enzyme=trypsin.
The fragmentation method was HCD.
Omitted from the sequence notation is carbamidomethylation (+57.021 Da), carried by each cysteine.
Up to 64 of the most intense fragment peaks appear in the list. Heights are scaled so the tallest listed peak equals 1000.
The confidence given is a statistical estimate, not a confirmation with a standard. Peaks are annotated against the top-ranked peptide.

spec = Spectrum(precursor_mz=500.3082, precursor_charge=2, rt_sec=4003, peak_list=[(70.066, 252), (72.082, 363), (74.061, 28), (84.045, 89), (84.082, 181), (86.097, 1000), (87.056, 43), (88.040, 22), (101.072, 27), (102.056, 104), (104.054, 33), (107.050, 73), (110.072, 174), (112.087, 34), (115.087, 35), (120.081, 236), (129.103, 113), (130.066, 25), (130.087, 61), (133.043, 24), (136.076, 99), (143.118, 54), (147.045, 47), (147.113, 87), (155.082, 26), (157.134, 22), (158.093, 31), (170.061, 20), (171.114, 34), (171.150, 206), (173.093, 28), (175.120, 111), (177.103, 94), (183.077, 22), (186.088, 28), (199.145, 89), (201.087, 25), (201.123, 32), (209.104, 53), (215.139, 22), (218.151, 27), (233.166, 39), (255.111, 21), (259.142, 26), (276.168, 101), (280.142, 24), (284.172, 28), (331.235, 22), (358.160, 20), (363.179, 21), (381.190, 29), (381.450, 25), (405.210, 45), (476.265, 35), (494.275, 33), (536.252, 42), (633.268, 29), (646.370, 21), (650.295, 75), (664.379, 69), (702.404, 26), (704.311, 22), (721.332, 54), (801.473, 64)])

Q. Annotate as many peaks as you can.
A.
  147.113 y1
  218.151 y2
  331.235 y3
  702.404 y6
  801.473 y7
  199.145 b2
  129.103 y1-H2O
  130.087 y1-NH3
  201.123 y2-NH3
  171.150 a2
  358.160 internal VEE
  72.082 immonium V
  84.045 immonium E-H2O
  84.082 immonium K-NH3
  86.097 immonium L/I
  102.056 immonium E

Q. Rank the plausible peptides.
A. VVVEELLAK (99%)
Probably co-isolated: AHATLLGLANMETR, charge 3, m/z 499.93; its peaks: y1 175.120, b2 209.104, y2 276.168, b3 280.142, b4 381.190, y3 405.210, b5 494.275, y4 536.252, y5 650.295, b7 664.379, y6 721.332